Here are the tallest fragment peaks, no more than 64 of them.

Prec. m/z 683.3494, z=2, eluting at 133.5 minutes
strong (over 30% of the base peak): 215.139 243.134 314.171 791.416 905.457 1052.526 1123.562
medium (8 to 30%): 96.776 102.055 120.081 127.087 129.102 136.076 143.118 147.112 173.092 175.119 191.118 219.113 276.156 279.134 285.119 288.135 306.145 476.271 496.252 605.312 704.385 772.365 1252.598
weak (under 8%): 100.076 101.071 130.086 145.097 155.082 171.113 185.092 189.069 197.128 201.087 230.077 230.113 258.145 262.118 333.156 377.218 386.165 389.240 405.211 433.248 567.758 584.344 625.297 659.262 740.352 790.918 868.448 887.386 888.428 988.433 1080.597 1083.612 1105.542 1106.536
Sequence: LEAFNSVESIEK [confident]
Mods: none
Molecular formula: C60H96N14O22
Theoretical neutral mass: 1364.6824 Da
Mass error: +1.4 ppm
Explained intensity: 69%
Backbone bonds with an ion: 11 of 11
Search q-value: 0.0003
Residues whose order the peaks leave open: none
What each peak is:
147.112 y1
276.156 y2
389.240 y3
476.271 y4
605.312 y5
704.385 y6
791.416 y7
905.457 y8
1052.526 y9
1123.562 y10
1252.598 y11
243.134 b2
314.171 b3
129.102 y1-H2O
130.086 y1-NH3
258.145 y2-H2O
888.428 y8-NH3
1105.542 y10-H2O
1106.536 y10-NH3
215.139 a2
173.092 internal EA-CO
191.118 internal AF-CO
201.087 internal EA
219.113 internal AF
262.118 internal FN
333.156 internal AFN
102.055 immonium E
120.081 immonium F

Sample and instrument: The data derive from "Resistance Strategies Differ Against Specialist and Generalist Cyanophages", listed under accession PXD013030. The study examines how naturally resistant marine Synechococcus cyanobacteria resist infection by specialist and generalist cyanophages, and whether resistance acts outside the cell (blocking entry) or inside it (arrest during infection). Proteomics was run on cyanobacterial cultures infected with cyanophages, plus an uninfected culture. Experimental condition: organism: Synechococcus; treatment: cyanophage infection. Cleaved with trypsin. Instrument used: Q Exactive. Fragmentation used: HCD.